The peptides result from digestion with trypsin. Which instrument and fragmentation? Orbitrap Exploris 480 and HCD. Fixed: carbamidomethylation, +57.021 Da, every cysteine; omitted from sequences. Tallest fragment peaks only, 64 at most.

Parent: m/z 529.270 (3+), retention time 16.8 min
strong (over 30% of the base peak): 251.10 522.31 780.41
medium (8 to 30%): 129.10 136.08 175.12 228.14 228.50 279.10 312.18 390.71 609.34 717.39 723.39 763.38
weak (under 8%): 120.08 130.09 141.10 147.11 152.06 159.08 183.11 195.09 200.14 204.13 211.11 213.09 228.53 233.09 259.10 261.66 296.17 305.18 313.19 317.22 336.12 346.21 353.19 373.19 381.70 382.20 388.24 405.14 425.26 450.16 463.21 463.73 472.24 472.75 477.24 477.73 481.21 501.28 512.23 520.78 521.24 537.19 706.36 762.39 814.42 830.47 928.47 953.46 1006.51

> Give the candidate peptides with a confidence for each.
QGLTKDYGNSPLHR
Chance of being right: 0.99

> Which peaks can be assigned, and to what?
mz,ion
251.10,internal DY-CO
780.41,y7
522.31,y4
175.12,y1
609.34,y5
136.08,imm Y
279.10,internal DY
723.39,y6
763.38,y7-NH3
312.18,y2
390.71,y7 2+
472.24,y8 2+
463.73,y8-NH3 2+
521.24,y9-NH3 2+
382.20,y7-NH3 2+
305.18,y5 2+
259.10,internal GNS
336.12,internal DYG
425.26,y3
381.70,y7-H2O 2+
261.66,y4 2+
450.16,internal DYGN
353.19,y6-H2O 2+
296.17,y5-H2O 2+

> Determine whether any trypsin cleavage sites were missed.
1: after K5.

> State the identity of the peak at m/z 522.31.
Peak m/z 522.31 -> y4: the last 4 residues (PLHR), charge 1+.

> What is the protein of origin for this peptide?
Polypyrimidine tract-binding protein 1 (PTBP1, P26599), residues 450 to 463.

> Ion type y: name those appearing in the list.
y1, y2, y3, y4, y5, y6, y7 and y8.